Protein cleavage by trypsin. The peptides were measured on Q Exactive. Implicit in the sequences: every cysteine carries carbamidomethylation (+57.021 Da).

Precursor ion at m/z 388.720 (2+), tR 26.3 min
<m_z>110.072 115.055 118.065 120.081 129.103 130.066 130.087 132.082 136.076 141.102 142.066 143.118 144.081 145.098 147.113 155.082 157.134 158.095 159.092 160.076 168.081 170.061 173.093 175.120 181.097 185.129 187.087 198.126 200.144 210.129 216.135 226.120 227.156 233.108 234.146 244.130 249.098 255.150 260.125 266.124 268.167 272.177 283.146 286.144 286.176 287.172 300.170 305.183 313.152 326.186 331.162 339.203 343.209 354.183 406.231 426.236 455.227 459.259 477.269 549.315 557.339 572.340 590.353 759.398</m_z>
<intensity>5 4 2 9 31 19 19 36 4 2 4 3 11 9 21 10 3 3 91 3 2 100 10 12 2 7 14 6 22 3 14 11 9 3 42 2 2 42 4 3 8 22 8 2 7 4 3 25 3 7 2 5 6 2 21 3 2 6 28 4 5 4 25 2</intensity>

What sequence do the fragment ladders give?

The uncharged mass of the precursor at m/z 388.720 (2+) is 775.425 Da.

y fragments, read from the C-terminus, starting with one water and one proton (19.018):
y1 147.113: +128.095 = K
y2 234.146: +87.033 = S
y3 305.183: +71.037 = A
y4 406.231: +101.048 = T
y5 477.269: +71.038 = A
y6 590.353: +113.084 = L/I
From the final y ion to the full peptide (MH+): 186.08 = W

For the matched peptide, WLATASK, the calculated mass is 775.423 Da. The steps do not tell L from I, so the letters chosen there are not shown by the ladders.

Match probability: 99%
Peak assignments:
m/z 129.103: y1-H2O+
m/z 130.087: y1-NH3+
m/z 145.098: internal AT-CO
m/z 147.113: y1+
m/z 155.082: internal AT-H2O
m/z 157.134: internal LA-CO
m/z 159.092: imm. W
m/z 173.093: internal AT
m/z 185.129: internal LA
m/z 216.135: y2-H2O+
m/z 226.120: internal ATA-H2O
m/z 234.146: y2+
m/z 244.130: internal ATA
m/z 260.125: internal TAS
m/z 268.167: internal LAT-H2O
m/z 272.177: a2+
m/z 286.176: internal LAT
m/z 287.172: y3-H2O+
m/z 300.170: b2+
m/z 305.183: y3+
m/z 331.162: internal ATAS
m/z 406.231: y4+
m/z 459.259: y5-H2O+
m/z 477.269: y5+
m/z 572.340: y6-H2O+
m/z 590.353: y6+